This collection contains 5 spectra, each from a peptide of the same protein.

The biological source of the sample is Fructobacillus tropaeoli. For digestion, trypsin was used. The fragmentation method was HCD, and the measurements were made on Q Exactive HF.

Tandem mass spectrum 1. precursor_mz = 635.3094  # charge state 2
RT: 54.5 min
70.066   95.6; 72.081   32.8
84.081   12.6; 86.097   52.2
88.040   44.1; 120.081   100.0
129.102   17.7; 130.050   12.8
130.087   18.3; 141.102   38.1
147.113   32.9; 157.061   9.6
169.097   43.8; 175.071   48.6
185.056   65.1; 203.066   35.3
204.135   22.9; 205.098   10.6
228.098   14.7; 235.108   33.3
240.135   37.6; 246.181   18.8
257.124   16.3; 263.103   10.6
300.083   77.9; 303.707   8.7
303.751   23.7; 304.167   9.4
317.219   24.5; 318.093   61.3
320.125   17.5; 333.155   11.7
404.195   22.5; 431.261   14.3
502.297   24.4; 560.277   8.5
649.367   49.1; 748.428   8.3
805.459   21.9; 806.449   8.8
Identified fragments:
147.113: y1+
246.181: y2+
317.219: y3+
431.261: y4+
502.297: y5+
649.367: y6+
748.428: y7+
805.459: y8+
203.066: b2+
318.093: b3+
129.102: y1-H2O+
130.087: y1-NH3+
185.056: b2-H2O+
300.083: b3-H2O+
88.040: a1+
175.071: a2+
205.098: int. FG
235.108: int. DF-CO
257.124: int. ANA
263.103: int. DF
304.167: int. FGV
320.125: int. DFG
333.155: int. FAN
404.195: int. FANA
72.081: imm V
84.081: imm K-NH3
120.081: imm F
First choice: DSDFGVFANAVK (confidence 0.99)

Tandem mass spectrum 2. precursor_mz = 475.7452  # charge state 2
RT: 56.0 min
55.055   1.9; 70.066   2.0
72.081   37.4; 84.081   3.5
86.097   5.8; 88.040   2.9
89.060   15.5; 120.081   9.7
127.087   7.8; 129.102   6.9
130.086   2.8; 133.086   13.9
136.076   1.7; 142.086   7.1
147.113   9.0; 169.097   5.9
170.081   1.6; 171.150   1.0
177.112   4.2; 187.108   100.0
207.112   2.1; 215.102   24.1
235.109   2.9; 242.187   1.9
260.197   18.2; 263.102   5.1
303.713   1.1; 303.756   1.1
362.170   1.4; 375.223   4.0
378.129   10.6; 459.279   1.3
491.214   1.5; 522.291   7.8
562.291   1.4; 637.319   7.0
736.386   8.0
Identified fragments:
147.113: y1+
260.197: y2+
375.223: y3+
522.291: y4+
637.319: y5+
736.386: y6+
215.102: b2+
129.102: y1-H2O+
130.086: y1-NH3+
242.187: y2-H2O+
88.040: a1+
187.108: a2+
235.109: int. DF-CO
263.102: int. DF
362.170: int. VDF
378.129: int. DFD
491.214: int. DFDL
72.081: imm V
84.081: imm K-NH3
86.097: imm L/I
120.081: imm F
First choice: DVVDFDLK (confidence 0.99)

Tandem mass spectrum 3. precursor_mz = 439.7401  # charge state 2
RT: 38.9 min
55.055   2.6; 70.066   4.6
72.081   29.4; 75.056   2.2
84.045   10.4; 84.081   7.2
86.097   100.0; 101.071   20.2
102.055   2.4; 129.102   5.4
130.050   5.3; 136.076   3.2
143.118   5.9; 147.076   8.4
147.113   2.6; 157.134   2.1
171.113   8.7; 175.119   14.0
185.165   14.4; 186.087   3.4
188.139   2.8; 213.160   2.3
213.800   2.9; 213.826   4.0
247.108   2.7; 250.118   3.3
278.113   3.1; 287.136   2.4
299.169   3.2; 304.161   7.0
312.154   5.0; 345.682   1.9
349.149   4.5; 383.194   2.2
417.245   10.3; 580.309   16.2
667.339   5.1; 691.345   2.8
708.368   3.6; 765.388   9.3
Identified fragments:
175.119: y1+
304.161: y2+
417.245: y3+
580.309: y4+
708.368: y5+
765.388: y6+
383.194: y6++
171.113: b2+
299.169: b3+
287.136: y2-NH3+
691.345: y5-NH3+
345.682: y5-H2O++
143.118: a2+
186.087: int. GQ
349.149: int. GQY
84.045: imm E-H2O
86.097: imm L/I
101.071: imm Q
102.055: imm E
136.076: imm Y
First choice: LGQYIER (confidence 0.99)

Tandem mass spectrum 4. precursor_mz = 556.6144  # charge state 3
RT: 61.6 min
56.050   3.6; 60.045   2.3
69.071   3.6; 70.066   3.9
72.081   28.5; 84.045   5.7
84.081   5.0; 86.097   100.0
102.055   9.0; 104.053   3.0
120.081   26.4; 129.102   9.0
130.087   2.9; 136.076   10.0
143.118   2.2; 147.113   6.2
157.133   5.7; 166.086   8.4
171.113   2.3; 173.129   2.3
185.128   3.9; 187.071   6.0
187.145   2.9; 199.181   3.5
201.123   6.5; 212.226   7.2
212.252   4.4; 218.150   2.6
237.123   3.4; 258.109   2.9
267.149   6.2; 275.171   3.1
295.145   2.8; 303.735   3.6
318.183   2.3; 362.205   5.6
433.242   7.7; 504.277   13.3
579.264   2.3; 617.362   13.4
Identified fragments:
147.113: y1+
218.150: y2+
275.171: y3+
362.205: y4+
433.242: y5+
504.277: y6+
617.362: y7+
295.145: b2+
129.102: y1-H2O+
130.087: y1-NH3+
201.123: y2-NH3+
267.149: a2+
157.133: int. AI-CO
185.128: int. AI
187.071: int. AD
258.109: int. EAG
60.045: imm S
84.045: imm E-H2O
84.081: imm K-NH3
86.097: imm L/I
102.055: imm E
120.081: imm F
First choice: FFADEAGEAILAASGAK (confidence 0.99)

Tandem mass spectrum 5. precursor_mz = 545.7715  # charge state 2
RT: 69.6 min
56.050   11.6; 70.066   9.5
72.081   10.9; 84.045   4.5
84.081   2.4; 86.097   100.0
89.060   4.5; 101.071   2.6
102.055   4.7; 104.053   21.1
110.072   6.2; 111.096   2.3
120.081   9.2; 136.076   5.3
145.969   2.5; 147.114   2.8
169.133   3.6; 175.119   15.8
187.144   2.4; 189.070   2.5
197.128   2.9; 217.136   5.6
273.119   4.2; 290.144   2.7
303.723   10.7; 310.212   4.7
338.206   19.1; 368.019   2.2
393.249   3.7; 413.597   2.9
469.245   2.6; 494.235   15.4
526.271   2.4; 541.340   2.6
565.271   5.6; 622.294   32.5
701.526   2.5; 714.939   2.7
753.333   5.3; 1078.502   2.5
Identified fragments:
175.119: y1+
290.144: y2+
494.235: y4+
565.271: y5+
622.294: y6+
753.333: y7+
338.206: b3+
469.245: b4+
526.271: b5+
273.119: y2-NH3+
84.045: a1+
197.128: a2+
310.212: a3+
189.070: int. MG
86.097: imm L/I
101.071: imm Q
104.053: imm M
120.081: imm F
First choice: (-17.03)-QLLMGAGFDR (confidence 0.99)

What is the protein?
Aspartate--tRNA(Asp/Asn) ligase (aspS, A0ABM9MLX5).

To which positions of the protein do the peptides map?
QLLMGAGFDR (202-211), DVVDFDLK (261-268), DSDFGVFANAVK (306-317), LGQYIER (342-348), FFADEAGEAILAASGAK (371-387).

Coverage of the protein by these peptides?
Sequence coverage is 9% (54 of 594 residues).